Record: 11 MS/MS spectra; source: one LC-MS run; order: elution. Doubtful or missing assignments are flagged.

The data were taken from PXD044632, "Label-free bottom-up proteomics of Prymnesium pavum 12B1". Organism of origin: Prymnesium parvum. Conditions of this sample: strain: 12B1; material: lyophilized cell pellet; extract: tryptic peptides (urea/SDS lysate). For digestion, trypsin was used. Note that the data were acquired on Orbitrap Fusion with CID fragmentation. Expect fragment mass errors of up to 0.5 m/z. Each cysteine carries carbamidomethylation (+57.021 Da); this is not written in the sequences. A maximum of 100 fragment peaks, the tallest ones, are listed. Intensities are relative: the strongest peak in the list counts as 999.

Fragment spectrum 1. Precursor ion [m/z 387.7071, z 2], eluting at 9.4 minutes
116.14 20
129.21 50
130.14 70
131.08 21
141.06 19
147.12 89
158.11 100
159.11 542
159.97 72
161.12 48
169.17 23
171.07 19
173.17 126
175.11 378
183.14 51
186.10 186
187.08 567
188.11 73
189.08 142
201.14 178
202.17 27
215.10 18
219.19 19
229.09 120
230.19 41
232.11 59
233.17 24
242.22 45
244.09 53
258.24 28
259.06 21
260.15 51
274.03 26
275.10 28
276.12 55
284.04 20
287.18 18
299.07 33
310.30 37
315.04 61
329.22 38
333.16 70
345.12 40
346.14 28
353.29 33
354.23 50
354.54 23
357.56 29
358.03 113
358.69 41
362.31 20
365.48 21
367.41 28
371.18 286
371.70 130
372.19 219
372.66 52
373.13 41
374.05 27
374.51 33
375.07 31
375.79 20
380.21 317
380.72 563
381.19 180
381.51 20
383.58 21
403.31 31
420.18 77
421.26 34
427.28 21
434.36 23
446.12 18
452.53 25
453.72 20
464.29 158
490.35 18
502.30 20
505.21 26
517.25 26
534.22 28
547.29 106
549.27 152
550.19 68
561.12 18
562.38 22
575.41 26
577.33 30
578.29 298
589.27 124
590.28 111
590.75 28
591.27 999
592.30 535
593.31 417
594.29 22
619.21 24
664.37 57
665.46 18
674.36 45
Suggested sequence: none found

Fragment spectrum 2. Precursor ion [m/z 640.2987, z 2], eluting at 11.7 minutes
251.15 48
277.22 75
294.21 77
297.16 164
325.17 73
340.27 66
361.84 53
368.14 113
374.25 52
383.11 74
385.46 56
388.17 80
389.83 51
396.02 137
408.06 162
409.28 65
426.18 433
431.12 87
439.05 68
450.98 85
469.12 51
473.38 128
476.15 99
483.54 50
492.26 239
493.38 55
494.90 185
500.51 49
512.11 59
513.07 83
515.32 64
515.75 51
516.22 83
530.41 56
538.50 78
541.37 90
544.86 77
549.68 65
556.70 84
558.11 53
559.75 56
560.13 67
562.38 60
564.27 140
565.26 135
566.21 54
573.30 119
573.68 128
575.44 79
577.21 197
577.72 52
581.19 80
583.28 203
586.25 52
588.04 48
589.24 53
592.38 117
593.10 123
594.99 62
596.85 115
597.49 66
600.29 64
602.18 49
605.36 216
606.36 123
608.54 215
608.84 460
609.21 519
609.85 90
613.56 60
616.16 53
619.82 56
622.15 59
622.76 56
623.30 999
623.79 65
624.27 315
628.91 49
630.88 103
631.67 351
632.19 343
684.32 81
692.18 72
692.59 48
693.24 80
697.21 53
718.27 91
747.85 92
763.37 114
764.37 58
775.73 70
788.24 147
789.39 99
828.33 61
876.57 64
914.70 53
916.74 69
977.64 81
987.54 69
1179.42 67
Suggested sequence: none found

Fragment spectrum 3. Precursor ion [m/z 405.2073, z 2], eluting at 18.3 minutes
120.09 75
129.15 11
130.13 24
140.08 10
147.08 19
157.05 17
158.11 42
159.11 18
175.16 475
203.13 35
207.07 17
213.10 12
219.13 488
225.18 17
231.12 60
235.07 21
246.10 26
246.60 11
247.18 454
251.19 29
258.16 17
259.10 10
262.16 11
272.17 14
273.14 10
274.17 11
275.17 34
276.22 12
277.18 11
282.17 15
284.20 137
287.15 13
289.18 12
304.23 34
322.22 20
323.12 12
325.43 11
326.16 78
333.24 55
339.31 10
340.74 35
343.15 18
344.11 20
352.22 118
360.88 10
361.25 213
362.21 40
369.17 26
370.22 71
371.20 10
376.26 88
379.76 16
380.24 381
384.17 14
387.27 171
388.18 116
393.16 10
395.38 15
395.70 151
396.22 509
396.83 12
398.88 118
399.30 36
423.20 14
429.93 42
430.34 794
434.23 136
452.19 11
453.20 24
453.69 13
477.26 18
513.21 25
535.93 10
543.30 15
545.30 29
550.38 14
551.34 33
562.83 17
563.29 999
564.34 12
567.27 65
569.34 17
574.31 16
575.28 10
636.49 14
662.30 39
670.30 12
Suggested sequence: unidentified

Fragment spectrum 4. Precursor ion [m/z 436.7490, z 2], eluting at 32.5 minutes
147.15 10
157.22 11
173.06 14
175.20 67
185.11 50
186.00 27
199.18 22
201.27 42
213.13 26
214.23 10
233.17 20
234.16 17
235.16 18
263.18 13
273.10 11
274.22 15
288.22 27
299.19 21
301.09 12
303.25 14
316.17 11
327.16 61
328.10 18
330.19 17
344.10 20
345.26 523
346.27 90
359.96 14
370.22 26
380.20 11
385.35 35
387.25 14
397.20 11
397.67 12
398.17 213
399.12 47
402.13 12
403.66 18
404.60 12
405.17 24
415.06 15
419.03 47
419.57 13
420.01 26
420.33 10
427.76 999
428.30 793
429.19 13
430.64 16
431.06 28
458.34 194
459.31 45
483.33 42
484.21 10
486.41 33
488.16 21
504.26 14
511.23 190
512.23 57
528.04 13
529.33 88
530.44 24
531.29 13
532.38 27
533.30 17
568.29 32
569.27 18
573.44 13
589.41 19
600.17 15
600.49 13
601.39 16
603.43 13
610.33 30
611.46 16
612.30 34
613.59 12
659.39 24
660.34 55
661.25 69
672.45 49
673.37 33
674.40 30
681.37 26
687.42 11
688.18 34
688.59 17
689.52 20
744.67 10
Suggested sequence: QGSAAIGLR (98%)
Precursor error: -4.7 ppm
Stretches of unproven order: Q1-A4
Ion assignments:
* 427.76 = parent-18(2+)
* 345.26 = y3
* 398.17 = b5-17
* 458.34 = y4
* 511.23 = b6-17
* 529.33 = y5
* 175.20 = y1
* 512.23 = b6-17 13C
* 399.12 = b5-17 13C
* 459.31 = y4 13C
* 568.29 = b7-17
* 288.22 = y2
* 681.37 = b8-17
* 530.44 = y5 13C
* 344.10 = b4

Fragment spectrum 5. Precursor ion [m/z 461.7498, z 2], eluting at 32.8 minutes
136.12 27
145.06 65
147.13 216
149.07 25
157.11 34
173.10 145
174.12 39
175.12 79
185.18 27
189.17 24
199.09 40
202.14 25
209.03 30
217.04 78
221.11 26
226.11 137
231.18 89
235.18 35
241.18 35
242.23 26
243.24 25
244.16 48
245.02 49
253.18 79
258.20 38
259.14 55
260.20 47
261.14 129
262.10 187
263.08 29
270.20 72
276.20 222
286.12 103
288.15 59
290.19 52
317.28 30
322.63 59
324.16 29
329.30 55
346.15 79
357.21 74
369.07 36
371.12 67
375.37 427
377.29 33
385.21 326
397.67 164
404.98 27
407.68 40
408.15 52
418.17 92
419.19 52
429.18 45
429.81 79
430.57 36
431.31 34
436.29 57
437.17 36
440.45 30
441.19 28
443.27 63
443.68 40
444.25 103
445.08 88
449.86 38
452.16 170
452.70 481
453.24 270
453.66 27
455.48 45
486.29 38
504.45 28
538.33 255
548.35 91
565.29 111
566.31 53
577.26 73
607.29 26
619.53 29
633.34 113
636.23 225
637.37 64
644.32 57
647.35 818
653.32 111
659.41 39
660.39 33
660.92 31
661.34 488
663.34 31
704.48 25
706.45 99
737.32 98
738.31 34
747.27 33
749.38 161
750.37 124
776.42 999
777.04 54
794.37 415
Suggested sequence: IRDYLDK (95%)
Precursor error: -7.5 ppm
Stretches of unproven order: I1-R2
Ion assignments:
* 776.42 = b6
* 661.34 = b5
* 452.70 = parent-18(2+)
* 375.37 = y3
* 385.21 = b3
* 538.33 = y4
* 147.13 = y1
* 262.10 = y2
* 633.34 = a5
* 653.32 = y5
* 548.35 = b4
* 253.18 = b2-17
* 270.20 = b2
* 644.32 = b5-17
* 244.16 = y2-18
* 136.12 = imm. Y

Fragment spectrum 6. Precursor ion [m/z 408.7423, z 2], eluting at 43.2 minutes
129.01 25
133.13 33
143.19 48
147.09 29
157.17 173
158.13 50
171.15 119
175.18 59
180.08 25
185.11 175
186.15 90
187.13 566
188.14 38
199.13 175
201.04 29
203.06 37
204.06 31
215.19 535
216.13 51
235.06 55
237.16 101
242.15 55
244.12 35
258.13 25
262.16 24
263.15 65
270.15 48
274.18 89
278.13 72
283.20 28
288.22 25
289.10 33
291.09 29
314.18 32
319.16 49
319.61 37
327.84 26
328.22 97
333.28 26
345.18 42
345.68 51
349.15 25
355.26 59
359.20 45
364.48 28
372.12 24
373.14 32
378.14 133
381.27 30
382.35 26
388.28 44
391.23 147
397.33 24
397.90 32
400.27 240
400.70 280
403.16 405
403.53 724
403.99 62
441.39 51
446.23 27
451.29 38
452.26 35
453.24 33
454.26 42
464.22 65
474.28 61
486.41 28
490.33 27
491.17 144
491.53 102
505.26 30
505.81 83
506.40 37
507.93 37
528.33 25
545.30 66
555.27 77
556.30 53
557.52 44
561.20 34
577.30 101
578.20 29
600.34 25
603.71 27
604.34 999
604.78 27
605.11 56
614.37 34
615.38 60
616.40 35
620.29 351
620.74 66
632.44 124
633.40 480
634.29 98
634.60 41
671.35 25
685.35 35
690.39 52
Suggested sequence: unknown

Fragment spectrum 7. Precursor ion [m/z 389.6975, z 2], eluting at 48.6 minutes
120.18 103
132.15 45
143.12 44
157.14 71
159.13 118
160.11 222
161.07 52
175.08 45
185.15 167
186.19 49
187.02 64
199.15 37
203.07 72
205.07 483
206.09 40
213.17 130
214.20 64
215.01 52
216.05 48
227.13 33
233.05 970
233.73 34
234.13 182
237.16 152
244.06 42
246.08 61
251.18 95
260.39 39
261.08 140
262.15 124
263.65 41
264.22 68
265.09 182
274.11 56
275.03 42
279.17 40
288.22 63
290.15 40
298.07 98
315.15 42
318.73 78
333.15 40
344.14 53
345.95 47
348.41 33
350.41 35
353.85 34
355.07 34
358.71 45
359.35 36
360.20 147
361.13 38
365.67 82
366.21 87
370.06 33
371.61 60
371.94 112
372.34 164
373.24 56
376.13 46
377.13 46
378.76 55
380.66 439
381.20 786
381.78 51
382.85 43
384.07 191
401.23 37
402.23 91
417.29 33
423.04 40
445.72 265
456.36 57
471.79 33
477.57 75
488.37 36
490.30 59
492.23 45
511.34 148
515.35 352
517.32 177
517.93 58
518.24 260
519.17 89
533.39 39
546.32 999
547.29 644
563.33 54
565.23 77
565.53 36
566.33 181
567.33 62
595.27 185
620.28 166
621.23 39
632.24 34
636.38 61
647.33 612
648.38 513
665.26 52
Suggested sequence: unidentified

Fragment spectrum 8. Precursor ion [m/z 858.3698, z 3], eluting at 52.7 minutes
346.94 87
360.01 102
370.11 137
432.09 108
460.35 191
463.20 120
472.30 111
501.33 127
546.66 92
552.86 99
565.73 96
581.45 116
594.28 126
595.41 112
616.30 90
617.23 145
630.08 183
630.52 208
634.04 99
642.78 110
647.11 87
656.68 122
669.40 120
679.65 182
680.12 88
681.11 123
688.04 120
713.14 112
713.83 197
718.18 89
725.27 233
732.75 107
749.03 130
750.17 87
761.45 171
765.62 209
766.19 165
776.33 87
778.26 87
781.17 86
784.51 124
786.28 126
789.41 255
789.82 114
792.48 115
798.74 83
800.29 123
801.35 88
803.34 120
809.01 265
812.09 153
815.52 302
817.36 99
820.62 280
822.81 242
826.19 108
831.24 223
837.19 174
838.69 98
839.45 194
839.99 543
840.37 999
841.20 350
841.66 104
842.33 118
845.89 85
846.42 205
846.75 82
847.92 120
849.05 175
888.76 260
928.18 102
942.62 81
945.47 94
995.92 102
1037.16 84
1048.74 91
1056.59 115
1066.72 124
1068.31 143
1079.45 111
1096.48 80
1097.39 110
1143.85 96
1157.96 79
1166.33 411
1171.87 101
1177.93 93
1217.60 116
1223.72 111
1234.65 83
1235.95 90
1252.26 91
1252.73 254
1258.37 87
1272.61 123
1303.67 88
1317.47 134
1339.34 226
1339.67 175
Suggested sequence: not identified

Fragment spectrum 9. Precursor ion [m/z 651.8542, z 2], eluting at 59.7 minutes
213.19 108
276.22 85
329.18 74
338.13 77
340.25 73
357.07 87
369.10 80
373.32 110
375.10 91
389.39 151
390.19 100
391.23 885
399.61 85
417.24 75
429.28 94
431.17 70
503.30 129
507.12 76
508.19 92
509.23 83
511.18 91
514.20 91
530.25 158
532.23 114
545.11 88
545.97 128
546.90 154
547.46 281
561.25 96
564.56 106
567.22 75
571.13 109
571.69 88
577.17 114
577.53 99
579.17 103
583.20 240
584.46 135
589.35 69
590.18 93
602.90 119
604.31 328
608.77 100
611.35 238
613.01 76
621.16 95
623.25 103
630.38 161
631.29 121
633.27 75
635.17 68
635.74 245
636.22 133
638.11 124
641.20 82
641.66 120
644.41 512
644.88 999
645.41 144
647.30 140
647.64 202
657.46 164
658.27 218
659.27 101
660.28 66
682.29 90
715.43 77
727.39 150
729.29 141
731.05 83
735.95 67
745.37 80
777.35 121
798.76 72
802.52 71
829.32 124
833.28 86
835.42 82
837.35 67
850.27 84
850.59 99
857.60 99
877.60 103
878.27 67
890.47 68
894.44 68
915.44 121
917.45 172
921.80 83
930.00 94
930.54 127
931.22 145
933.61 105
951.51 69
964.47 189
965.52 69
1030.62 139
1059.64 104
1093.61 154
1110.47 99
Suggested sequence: no confident match

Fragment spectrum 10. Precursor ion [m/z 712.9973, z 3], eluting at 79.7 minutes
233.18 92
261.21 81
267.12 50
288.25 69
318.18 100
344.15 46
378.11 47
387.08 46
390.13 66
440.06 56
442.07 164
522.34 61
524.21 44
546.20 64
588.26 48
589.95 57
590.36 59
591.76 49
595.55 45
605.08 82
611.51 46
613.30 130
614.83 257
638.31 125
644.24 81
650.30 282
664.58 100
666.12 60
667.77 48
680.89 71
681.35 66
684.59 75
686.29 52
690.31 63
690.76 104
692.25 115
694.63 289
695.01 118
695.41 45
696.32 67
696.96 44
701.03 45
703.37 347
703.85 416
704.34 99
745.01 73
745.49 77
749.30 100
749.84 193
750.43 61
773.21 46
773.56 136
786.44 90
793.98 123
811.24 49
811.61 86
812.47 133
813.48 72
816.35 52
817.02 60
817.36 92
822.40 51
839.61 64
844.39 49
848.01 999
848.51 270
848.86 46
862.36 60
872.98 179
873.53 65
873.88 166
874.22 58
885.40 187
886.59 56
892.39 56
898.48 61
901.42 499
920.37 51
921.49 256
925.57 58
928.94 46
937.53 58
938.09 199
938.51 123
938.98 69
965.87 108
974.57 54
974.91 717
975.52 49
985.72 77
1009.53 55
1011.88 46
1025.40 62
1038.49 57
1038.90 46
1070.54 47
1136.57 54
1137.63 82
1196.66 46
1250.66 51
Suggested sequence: unassigned

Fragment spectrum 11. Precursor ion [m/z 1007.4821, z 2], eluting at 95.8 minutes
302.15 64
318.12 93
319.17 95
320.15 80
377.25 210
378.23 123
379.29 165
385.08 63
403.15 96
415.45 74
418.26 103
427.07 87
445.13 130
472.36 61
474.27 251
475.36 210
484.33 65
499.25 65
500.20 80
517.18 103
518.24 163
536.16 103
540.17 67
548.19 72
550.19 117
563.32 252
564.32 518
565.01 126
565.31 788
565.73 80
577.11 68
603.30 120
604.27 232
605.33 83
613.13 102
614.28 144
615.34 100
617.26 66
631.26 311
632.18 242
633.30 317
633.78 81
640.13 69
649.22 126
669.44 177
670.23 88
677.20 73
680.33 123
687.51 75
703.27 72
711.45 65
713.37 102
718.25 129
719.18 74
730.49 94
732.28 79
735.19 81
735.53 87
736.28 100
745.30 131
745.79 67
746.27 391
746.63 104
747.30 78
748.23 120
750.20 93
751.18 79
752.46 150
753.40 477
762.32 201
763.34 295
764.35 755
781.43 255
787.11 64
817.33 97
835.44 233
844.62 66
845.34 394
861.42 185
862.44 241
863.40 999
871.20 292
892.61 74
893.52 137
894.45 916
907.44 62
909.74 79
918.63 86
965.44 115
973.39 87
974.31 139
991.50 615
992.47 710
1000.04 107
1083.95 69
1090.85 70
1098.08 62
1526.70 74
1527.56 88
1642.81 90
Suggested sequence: no peptide assigned